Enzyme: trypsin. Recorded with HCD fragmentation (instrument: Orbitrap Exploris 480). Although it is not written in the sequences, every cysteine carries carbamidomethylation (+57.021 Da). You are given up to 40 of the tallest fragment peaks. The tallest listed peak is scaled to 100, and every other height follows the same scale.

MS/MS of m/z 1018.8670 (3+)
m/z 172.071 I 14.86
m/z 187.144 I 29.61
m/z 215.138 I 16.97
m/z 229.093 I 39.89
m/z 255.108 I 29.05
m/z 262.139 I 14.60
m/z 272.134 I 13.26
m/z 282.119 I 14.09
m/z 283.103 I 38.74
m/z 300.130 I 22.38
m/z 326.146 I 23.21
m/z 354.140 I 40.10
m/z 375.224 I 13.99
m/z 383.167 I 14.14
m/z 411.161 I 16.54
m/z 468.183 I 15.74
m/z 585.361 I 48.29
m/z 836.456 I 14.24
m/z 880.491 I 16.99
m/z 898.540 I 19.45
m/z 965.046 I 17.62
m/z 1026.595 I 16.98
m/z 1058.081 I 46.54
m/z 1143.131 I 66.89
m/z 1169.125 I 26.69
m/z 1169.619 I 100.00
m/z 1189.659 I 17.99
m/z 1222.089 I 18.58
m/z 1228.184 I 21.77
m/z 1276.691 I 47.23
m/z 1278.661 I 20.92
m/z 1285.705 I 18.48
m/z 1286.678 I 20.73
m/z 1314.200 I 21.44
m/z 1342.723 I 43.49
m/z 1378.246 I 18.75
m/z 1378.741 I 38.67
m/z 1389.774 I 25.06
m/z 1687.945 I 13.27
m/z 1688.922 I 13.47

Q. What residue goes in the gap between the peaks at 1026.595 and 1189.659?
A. The gap is 163.064, which matches tyrosine (Y), residue mass 163.063.

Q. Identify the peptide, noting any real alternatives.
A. GNGAAGGN[+0.9840]GIGLGEGLAGQLLSYQANKPILDK - 0.95

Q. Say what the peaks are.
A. 262.139 (y2); 375.224 (y3); 585.361 (y5); 898.540 (y8); 1026.595 (y9); 1189.659 (y10); 1276.691 (y11); 1389.774 (y12); 1687.945 (y15); 965.046 (y18++); 1058.081 (y20++); 1143.131 (y22++); 1228.184 (y24++); 1285.705 (y25++); 1314.200 (y26++); 1342.723 (y27++); 1378.246 (y28++); 172.071 (b2); 229.093 (b3); 300.130 (b4); 282.119 (b4-H2O); 283.103 (b4-NH3); 354.140 (b5-NH3); 411.161 (b6-NH3); 468.183 (b7-NH3); 272.134 (a4); 1378.741 (y28++ isotope)

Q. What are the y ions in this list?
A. y2, y3, y5, y8, y9, y10, y11, y12, y15, y18, y20, y22, y24, y25, y26, y27 and y28.

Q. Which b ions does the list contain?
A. b2, b3 and b4.

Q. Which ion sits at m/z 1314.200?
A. The signal at m/z 1314.200 corresponds to y26++, namely the last 26 residues (GNGIGLGEGLAGQLLSYQANKPILDK), charge 2+.